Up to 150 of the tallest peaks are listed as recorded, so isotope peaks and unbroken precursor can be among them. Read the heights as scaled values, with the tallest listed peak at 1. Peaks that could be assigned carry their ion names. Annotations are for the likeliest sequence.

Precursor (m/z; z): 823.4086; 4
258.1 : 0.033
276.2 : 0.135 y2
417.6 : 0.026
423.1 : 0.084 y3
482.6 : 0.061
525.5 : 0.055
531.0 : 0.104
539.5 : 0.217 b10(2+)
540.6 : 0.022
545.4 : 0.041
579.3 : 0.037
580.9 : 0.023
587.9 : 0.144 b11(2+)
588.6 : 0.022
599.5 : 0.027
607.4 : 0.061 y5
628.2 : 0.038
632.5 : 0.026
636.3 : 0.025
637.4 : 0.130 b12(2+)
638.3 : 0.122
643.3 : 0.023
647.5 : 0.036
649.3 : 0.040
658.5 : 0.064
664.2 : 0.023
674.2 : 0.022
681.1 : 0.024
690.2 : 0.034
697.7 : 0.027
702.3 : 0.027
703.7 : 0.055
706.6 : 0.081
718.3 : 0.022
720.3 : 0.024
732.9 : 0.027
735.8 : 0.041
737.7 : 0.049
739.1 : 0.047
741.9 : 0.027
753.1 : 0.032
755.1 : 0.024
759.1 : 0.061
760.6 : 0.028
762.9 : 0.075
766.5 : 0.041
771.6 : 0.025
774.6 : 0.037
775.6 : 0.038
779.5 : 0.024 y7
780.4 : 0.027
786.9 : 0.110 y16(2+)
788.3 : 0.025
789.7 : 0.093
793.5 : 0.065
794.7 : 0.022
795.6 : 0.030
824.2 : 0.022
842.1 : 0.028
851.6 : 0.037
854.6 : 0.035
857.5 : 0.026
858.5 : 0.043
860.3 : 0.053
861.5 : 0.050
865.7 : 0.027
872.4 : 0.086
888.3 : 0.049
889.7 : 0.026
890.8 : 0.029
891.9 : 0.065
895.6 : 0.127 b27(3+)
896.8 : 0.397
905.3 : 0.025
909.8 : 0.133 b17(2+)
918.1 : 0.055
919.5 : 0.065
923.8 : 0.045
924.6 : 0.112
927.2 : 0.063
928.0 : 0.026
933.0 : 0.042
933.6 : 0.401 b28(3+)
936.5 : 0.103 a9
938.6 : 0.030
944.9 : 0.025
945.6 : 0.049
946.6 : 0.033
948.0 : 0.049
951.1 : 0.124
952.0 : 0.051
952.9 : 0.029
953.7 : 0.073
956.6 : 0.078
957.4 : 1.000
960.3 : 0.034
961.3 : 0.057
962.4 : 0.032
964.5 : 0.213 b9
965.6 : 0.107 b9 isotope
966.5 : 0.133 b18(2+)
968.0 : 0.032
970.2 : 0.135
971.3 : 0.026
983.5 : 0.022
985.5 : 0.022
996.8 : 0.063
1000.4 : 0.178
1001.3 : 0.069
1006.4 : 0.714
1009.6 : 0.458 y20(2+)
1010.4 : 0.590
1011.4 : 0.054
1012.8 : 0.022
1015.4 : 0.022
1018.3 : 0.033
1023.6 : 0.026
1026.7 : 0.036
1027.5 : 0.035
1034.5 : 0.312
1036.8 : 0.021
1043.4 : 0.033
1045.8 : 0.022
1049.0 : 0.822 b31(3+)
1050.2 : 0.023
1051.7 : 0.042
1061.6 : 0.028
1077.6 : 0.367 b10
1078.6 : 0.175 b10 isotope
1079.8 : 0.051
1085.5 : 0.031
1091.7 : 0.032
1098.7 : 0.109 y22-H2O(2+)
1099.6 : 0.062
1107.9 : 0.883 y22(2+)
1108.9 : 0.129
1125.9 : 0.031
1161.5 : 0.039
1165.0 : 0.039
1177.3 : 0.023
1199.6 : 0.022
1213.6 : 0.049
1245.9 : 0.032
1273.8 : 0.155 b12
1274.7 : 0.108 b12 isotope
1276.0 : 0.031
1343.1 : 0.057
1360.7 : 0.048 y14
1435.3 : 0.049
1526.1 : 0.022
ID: NFGTKGPYVLPVPSFNVLN[Deamidated]GGSHAGGDLAFQE, 60%; NFGTKGPYVLPVPSFN[Deamidated]VLNGGSHAGGDLAFQE, 15%
Same sequence; the site is what is uncertain.
Observed mass: 3289.605 Da

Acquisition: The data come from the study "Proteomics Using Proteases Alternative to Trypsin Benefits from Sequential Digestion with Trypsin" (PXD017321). Derived from Schizosaccharomyces pombe OY26. Conditions of this sample: strain: oy26; material: whole cell lysate; extract: in-gel digest with GluC. Protease used: Glu-C. Data were collected with CID fragmentation on LTQ Orbitrap Elite. Fragments were measured at unit resolution, so match them within 0.5 m/z.